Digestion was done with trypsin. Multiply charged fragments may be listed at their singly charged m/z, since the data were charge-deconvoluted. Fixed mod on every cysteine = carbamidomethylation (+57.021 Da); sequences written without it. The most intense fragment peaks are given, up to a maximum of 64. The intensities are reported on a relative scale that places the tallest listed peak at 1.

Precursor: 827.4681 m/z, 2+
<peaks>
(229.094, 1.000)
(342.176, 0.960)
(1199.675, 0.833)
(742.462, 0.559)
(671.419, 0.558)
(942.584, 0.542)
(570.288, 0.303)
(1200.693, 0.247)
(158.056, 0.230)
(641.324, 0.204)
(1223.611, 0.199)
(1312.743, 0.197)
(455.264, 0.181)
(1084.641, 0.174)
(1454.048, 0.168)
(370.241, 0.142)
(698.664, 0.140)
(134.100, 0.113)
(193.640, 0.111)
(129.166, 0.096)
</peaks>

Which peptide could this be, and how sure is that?
(carb)-NALLDAASIAGLNVLR (probable, 90%)

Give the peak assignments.
b1	158.056
b2	229.094
b3	342.176
y3-NH3	370.241
b4	455.264
b5	570.288
b6	641.324
y6	671.419
y7	742.462
y9	942.584
y11	1084.641
y12	1199.675
y13	1312.743

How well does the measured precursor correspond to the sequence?
Expected m/z 827.4678; deviation +0.4 ppm.

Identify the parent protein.
97 kDa heat shock protein isoform X1 (LOC113508321, A0A7E5X348, Trichoplusia ni), residues 157 to 172.